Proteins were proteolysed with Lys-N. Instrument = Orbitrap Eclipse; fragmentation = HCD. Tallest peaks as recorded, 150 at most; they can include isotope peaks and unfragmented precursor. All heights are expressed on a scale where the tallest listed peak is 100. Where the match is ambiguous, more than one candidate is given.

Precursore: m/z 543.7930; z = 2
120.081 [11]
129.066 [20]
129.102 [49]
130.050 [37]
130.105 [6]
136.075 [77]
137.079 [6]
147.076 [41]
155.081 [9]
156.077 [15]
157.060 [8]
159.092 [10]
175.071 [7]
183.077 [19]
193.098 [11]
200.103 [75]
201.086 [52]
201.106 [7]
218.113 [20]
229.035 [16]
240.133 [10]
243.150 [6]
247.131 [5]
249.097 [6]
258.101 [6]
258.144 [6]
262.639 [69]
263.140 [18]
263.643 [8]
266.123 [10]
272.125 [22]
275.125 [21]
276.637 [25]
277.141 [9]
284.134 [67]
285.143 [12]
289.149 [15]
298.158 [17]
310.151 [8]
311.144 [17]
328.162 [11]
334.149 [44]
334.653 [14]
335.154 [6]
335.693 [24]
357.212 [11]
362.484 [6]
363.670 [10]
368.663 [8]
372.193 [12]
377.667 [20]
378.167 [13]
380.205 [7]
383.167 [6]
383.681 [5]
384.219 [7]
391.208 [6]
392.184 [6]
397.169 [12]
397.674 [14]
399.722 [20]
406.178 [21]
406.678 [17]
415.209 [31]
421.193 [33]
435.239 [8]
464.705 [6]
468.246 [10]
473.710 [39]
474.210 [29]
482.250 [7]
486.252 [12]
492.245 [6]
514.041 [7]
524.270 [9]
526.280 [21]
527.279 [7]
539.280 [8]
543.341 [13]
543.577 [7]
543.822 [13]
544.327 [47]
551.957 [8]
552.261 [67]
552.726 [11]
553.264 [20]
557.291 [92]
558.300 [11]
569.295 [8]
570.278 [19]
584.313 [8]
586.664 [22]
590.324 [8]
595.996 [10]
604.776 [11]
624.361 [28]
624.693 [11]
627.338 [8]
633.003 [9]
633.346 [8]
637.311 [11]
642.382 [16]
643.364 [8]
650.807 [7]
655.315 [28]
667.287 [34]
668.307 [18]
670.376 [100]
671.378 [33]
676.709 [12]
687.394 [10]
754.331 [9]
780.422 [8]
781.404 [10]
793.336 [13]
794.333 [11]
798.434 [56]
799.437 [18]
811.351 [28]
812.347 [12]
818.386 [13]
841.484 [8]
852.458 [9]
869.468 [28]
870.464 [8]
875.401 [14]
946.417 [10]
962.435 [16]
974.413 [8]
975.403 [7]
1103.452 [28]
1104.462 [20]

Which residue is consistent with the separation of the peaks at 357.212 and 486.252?
Taking the difference yields 129.040, in agreement with glutamate (E), residue mass 129.043.

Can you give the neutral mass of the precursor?
Using (m/z − 1.00728) × 2, the mass is 1085.571 Da.

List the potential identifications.
1. KEVEAIQAQA 0.99

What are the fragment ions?
200.103 y2-H2O
201.086 y2-NH3
201.106 y2-H2O isotope
218.113 y2
240.133 b2-H2O
258.144 b2
272.125 y3-NH3
289.149 y3
328.162 internal QAQ
335.693 b6 2+
357.212 b3
391.208 b7-NH3 2+
399.722 b7 2+
435.239 b8 2+
468.246 b4-H2O
486.252 b4
539.280 b5-H2O
557.291 b5
642.382 a6
670.376 b6
671.378 b6 isotope
780.422 b7-H2O
781.404 b7-NH3
798.434 b7
799.437 b7 isotope
869.468 b8

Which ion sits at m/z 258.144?
It is b2 at m/z 258.144: the first 2 residues (KE), charge 1+.

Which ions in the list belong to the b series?
b2, b3, b4, b5, b6, b7 and b8.

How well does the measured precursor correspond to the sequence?
Calculation gives m/z 543.7931, hence an error of -0.2 ppm.